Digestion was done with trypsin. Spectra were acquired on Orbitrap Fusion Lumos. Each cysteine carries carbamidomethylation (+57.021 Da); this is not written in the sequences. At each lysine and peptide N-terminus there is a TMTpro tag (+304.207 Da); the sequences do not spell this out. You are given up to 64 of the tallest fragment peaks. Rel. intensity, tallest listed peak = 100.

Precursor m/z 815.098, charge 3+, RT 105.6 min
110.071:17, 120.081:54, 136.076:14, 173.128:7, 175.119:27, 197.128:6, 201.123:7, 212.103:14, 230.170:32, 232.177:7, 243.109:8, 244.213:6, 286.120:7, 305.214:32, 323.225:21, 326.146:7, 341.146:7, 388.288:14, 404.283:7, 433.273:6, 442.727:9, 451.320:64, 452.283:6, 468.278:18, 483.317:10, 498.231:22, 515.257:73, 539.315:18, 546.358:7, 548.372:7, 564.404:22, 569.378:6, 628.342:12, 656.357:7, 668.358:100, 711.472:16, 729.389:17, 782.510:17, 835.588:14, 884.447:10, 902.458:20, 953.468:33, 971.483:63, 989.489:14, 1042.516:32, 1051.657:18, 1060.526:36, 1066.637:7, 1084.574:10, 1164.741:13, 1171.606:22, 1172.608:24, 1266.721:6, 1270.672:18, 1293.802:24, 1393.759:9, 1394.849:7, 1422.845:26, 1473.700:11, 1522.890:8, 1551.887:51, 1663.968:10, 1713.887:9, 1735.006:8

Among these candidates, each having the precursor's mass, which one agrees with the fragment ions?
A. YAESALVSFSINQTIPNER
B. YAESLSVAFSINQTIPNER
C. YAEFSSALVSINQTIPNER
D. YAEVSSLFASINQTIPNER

C fits best. Matched b and y ions by option: 10 for A, 10 for B, 14 for C and 10 for D.

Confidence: confident
Fragment annotation: immonium F 120.081, immonium Y 136.076, int SI-CO 173.128, y1 175.119, int SI 201.123, int PN 212.103, int NQ 243.109, tag ion 305.214, int PNE 341.146, b1 468.278, y4-NH3 498.231, y4 515.257, b2 539.315, y5 628.342, b3 668.358, y6 729.389, b5-H2O 884.447, b5 902.458, y8 971.483, b6 989.489, b7-H2O 1042.516, b7 1060.526, y9 1084.574, y10 1171.606, y10 iso1 1172.608, y11 1270.672